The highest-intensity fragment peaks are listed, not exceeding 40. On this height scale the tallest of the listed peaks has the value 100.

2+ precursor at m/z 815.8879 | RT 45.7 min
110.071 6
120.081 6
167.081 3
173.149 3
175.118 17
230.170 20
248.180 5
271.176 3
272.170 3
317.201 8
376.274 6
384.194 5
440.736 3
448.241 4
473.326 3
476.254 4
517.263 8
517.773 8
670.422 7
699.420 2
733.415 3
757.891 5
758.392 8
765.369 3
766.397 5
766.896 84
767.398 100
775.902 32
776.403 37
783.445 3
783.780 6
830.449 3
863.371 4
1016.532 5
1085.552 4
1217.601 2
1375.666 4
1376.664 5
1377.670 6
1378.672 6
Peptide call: (+229.16)-SMS(+79.97)WC(+57.02)PSVVLR
Probability correct: 0.99
Lower-ranked matches: n/a
Modifications: a TMT 6/10/11-plex tag on the N-terminus, phosphorylation on S3 and carbamidomethylation on C5; Formula: C65[13C]4H113N17[15N]O21PS2; Calculated monoisotopic mass: 1629.7611 Da; Error: +0.1 ppm; Matched intensity: 59%; Bonds covered: 6 of 10; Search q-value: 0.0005; From protein: A-kinase anchor protein 13 isoform X1 (akap13, A0A8M3AWE0); Residues: 1300-1310; Taxon: Danio rerio; Precursor neutral mass: 1629.761 Da
Annotated peaks: prec-H3PO4++ isotope 767.398 | prec-H3PO4++ 766.896 | intact tag 230.170 | y1 175.118 | b3-H3PO4 517.263 | b1 317.201 | y6 670.422 | y8 1016.532 | b2 448.241 | b5-H3PO4 863.371 | y9-H3PO4 1085.552 | y7 830.449 | y2-NH3 271.176

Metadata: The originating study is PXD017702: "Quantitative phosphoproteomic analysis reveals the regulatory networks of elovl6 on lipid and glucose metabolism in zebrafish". Taxonomy: Danio rerio. Conditions of this sample: material: liver; extract: IMAC phosphopeptide enrichment; tmt mix: wild type and elovl6 knockout livers. The peptides come from proteins digested with trypsin. For these measurements the instrument was Q Exactive Plus and fragmentation was done by HCD.